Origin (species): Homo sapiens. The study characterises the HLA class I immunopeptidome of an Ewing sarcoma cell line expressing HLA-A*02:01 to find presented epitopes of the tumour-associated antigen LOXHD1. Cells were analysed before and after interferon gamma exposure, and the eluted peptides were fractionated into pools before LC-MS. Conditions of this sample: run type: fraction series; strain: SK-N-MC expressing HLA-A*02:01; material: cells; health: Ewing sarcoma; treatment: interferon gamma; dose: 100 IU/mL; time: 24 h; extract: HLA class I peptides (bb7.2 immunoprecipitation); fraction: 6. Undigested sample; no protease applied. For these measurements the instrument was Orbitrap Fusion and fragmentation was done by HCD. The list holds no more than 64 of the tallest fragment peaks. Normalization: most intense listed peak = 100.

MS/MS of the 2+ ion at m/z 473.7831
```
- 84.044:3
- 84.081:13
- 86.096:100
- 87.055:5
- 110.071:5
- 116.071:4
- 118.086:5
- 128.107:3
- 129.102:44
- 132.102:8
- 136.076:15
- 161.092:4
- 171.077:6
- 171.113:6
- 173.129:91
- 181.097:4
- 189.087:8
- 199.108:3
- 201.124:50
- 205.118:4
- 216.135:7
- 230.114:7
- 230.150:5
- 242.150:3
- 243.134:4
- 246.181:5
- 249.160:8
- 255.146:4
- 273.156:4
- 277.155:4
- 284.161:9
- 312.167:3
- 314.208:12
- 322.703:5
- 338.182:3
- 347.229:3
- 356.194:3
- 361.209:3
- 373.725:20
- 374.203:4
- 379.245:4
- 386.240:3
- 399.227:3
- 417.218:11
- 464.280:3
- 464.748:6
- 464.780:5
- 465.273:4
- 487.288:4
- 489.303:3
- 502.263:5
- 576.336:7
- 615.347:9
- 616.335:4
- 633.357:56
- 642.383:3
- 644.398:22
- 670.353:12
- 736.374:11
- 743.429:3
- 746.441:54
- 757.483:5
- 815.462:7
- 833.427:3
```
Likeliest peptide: SLIGSKTQI [99%]
Modified residues: none
Chemical formula: C41H75N11O14
Monoisotopic mass: 945.5495 Da
Error: +2.3 ppm
Intensity explained: 67%
Bonds covered: 6 of 8
Taxon: Homo sapiens
Precursor neutral mass: 945.552 Da
What each peak is: imm Q-NH3 84.04, imm K-NH3 84.08, imm L/I 86.10, y1 132.10, IG internal 171.11, a2 173.13, b2 201.12, SK internal 216.14, TQ internal 230.11, KT internal 230.15, y2-H2O 242.15, y2-NH3 243.13, GSK-H2O internal 255.15, GSK internal 273.16, b3 314.21, y3 361.21, y7²⁺ 373.73, GSKT internal 374.20, IGSK internal 386.24, b8-H2O²⁺ 399.23, p-H2O²⁺ 464.78, p-NH3²⁺ 465.27, y4 489.30, y5 576.34, y6-H2O 615.35, y6-NH3 616.34, y6 633.36, y7 746.44, b8 815.46